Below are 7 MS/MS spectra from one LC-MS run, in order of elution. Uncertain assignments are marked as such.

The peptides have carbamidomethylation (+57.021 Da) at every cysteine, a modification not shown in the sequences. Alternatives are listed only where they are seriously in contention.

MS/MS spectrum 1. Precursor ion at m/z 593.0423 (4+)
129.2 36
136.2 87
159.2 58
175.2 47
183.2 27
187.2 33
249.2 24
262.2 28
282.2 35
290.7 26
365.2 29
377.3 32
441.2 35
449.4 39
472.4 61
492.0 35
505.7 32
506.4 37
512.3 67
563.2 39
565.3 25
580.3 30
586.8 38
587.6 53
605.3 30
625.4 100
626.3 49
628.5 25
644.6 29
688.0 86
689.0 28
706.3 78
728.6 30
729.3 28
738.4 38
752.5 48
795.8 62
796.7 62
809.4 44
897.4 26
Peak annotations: 175.2 y1, 441.2 y3, 512.3 y4, 625.4 y5, 738.4 y6, 282.2 b5 2+, 377.3 b6 2+, 897.4 b8, 449.4 b8 2+, 505.7 b9 2+, 587.6 b10 2+, 563.2 b5 or y10 2+, 809.4 y7 or y15 2+, 136.2 Imm-Y, 626.3 y5 isotope
Top hit: HRGPDW(+3.99)SGIYASDNAILAHER
Match confidence: strong, 85%
Modified residues: oxidation to kynurenine on W6; Cleavages seen: 10 of 20; Protein: Asparagine synthetase B [glutamine-hydrolyzing] (asnB, P22106); Precursor neutral mass: 2368.140 Da

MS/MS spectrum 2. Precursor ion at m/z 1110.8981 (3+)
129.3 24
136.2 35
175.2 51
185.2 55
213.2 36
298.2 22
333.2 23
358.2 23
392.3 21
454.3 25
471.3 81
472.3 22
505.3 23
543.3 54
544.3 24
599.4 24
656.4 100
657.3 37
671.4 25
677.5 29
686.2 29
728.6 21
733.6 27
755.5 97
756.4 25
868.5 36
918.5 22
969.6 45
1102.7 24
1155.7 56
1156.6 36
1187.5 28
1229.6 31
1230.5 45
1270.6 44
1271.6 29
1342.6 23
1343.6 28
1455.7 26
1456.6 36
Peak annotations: 175.2 y1, 471.3 y4, 599.4 y5, 656.4 y6, 755.5 y7, 868.5 y8, 969.6 y9, 1155.7 y11, 1270.6 y12, 213.2 b2, 1187.5 b11, 454.3 y4-NH3, 185.2 a2, 1343.6 a13, 686.2 b13 2+ or a7, 136.2 Imm-Y, 472.3 y4 isotope, 756.4 y7 isotope, 1156.6 y11 isotope, 1271.6 y12 isotope
Top hit: VLEN(+0.98)AEGDRTTPSIIAYTQDGETLVGQPAKR
Match confidence: weak, 40%
Precursor neutral mass: 3329.672 Da

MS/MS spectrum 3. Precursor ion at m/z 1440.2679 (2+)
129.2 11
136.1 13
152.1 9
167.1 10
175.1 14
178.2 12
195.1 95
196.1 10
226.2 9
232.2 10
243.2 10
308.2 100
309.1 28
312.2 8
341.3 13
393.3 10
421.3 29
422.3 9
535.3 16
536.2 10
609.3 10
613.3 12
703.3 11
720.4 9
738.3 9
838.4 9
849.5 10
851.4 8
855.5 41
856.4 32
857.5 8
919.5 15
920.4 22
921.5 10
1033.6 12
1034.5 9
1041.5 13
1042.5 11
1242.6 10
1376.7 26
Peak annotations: 175.1 y1, 919.5 y8, 195.1 b2, 308.2 b3, 421.3 b4, 535.3 b5, 720.4 b7, 849.5 b8, 920.4 b9, 1033.6 b10, 703.3 b7-NH3, 167.1 a2, 393.3 a4, 422.3 b4 isotope, 921.5 b9 isotope, 1034.5 b10 isotope
Top hit: GHIINKGEAIGVIAAQSIGEPGTQLTM(+15.99)R as its M+2 isotope
Match confidence: strong, 85%
Modified residues: oxidation on M27; Cleavages seen: 10 of 27; Protein: DNA-directed RNA polymerase subunit beta' (rpoC, P0A8T8); Precursor neutral mass: 2878.521 Da (M+2 peak)

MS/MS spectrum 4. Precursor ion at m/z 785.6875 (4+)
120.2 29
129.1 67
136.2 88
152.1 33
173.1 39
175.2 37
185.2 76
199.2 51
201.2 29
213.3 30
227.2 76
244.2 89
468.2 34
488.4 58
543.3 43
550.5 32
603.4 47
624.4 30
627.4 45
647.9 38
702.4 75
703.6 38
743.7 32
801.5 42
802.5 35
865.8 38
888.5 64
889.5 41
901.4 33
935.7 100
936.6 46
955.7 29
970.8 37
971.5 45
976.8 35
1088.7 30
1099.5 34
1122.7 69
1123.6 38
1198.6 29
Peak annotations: 175.2 y1, 488.4 y4, 603.4 y5, 702.4 y6, 801.5 y7, 888.5 y8, 1198.6 y11, 935.7 y17 2+, 624.4 y17 3+, 901.4 y25 3+, 976.8 y27 3+, 213.3 b2, 971.5 b18 2+, 185.2 a2, 120.2 Imm-F, 703.6 y6 isotope, 889.5 y8 isotope
Top hit: VLPELN(+0.98)GKLTGM(+15.99)AFRVPTPNVSVVDLTVR
Match confidence: very weak, 30%
Other candidates: VLPELNGKLTGM(+15.99)AFRVPTPNVSVVDLTVR as its M+1 isotope - very weak, 5%
Precursor neutral mass: 3138.721 Da

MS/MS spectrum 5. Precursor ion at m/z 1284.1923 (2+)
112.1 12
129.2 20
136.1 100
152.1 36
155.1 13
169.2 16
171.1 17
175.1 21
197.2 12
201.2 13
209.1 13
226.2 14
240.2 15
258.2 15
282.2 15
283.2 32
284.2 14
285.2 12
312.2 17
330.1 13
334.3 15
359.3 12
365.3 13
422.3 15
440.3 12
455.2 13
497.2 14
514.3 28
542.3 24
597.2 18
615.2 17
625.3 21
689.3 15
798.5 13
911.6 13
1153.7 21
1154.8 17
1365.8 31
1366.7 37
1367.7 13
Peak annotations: 175.1 y1, 359.3 y3, 798.5 y8, 911.6 y9, 1153.7 y11, 1365.8 y13, 171.1 b2, 334.3 b3, 542.3 b5, 689.3 b6, 514.3 a5, 136.1 Imm-Y, 1154.8 y11 isotope
Top hit: GLYAHM(+15.99)LNGEVPDLELGGVLIALR as its M+1 isotope
Match confidence: strong, 85%
Other candidates: GLYAHM(+15.99)LN(+0.98)GEVPDLELGGVLIALR - very weak, 5%
Modified residues: oxidation on M6; Cleavages seen: 10 of 23; Protein: Uncharacterized protein YbiB (ybiB, P30177); Precursor neutral mass: 2566.370 Da (M+1 peak)

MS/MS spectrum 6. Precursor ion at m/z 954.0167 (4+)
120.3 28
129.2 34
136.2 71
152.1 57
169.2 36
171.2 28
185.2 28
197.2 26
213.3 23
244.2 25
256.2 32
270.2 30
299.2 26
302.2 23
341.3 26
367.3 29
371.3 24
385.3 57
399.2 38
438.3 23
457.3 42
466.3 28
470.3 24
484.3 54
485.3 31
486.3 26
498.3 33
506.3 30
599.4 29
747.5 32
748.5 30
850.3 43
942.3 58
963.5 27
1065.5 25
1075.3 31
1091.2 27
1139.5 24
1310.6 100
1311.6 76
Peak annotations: none
Top hit: no reliable match
Precursor neutral mass: 3812.038 Da

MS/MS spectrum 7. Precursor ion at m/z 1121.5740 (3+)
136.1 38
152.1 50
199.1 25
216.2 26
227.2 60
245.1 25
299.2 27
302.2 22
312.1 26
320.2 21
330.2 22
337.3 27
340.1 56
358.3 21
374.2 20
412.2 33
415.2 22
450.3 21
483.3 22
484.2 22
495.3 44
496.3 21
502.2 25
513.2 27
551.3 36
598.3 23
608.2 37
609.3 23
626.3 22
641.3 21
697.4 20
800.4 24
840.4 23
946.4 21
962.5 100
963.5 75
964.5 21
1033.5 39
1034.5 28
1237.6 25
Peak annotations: 337.3 y2, 450.3 y3, 551.3 y4, 962.5 y8, 1033.5 y9, 502.2 b5, 800.4 b8, 320.2 y2-NH3, 598.3 b6-NH3, 946.4 b9-NH3, 136.1 Imm-Y, 1034.5 y9 isotope
Top hit: ASQNTLNAYGPM(+15.99)LPELLGGSADLAPSNLTIW(+3.99)K
Match confidence: very weak, 35%
Precursor neutral mass: 3361.700 Da

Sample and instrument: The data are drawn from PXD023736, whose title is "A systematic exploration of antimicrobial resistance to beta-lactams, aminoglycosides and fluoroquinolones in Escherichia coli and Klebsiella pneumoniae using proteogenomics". Species: Escherichia coli. The sample: material: cell pellet; medium: Mueller-Hinton II broth; time: overnight culture. Enzyme used for proteolysis: trypsin. MS2 spectra: HCD, acquired on Orbitrap Fusion Lumos. Low-resolution MS/MS; allow 0.5 m/z on fragment masses.